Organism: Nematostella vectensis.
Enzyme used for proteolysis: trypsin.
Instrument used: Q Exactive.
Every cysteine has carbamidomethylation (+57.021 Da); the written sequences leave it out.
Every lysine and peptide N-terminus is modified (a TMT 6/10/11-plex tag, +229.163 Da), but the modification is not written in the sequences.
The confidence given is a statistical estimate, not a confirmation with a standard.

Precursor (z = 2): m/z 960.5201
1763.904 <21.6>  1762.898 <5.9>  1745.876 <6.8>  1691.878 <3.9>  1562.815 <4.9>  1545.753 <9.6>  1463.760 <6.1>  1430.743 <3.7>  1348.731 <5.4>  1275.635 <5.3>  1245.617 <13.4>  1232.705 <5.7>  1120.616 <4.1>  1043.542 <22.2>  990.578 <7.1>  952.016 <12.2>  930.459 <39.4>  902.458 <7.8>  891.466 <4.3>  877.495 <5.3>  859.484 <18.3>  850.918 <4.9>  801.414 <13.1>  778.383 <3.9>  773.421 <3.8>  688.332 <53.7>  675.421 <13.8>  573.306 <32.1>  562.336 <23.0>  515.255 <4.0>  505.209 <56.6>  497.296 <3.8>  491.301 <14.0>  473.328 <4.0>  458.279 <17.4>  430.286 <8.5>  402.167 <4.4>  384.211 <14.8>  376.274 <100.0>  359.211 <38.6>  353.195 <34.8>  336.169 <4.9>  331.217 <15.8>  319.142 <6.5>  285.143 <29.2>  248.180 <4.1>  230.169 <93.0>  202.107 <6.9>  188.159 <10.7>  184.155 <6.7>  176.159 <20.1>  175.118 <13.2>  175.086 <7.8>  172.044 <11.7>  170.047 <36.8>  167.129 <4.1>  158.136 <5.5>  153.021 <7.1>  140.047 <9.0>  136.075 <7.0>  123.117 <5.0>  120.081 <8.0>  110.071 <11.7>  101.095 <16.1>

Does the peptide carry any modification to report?
Yes. Reportable: oxidation on W8.

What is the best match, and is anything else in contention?
EVDDLELW(ox)IADK, fairly high, 90%

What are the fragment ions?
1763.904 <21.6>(?)  1762.898 <5.9>(?)  1745.876 <6.8>(?)  1691.878 <3.9>(?)  1562.815 <4.9>(?)  1545.753 <9.6>(?)  1463.760 <6.1>(?)  1430.743 <3.7>(?)  1348.731 <5.4>(?)  1275.635 <5.3>(?)  1245.617 <13.4>(b(8))  1232.705 <5.7>(y(8))  1120.616 <4.1>(?)  1043.542 <22.2>(b(7))  990.578 <7.1>(y(6))  952.016 <12.2>(?)  930.459 <39.4>(b(6))  902.458 <7.8>(a(6))  891.466 <4.3>(?)  877.495 <5.3>(y(5))  859.484 <18.3>(y(5)-H2O)  850.918 <4.9>(?)  801.414 <13.1>(b(5))  778.383 <3.9>(?)  773.421 <3.8>(a(5))  688.332 <53.7>(b(4))  675.421 <13.8>(y(4))  573.306 <32.1>(b(3))  562.336 <23.0>(y(3))  515.255 <4.0>(?)  505.209 <56.6>(?)  497.296 <3.8>(?)  491.301 <14.0>(y(2))  473.328 <4.0>(?)  458.279 <17.4>(b(2))  430.286 <8.5>(a(2))  402.167 <4.4>(?)  384.211 <14.8>(?)  376.274 <100.0>(y(1))  359.211 <38.6>(b(1))  353.195 <34.8>(?)  336.169 <4.9>(?)  331.217 <15.8>(a(1))  319.142 <6.5>(?)  285.143 <29.2>(?)  248.180 <4.1>(?)  230.169 <93.0>(intact tag)  202.107 <6.9>(?)  188.159 <10.7>(?)  184.155 <6.7>(?)  176.159 <20.1>(?)  175.118 <13.2>(?)  175.086 <7.8>(?)  172.044 <11.7>(?)  170.047 <36.8>(?)  167.129 <4.1>(?)  158.136 <5.5>(?)  153.021 <7.1>(?)  140.047 <9.0>(?)  136.075 <7.0>(?)  123.117 <5.0>(?)  120.081 <8.0>(?)  110.071 <11.7>(?)  101.095 <16.1>(?)

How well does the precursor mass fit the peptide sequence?
m/z calculated: 960.5220. Resulting error: -1.9 ppm.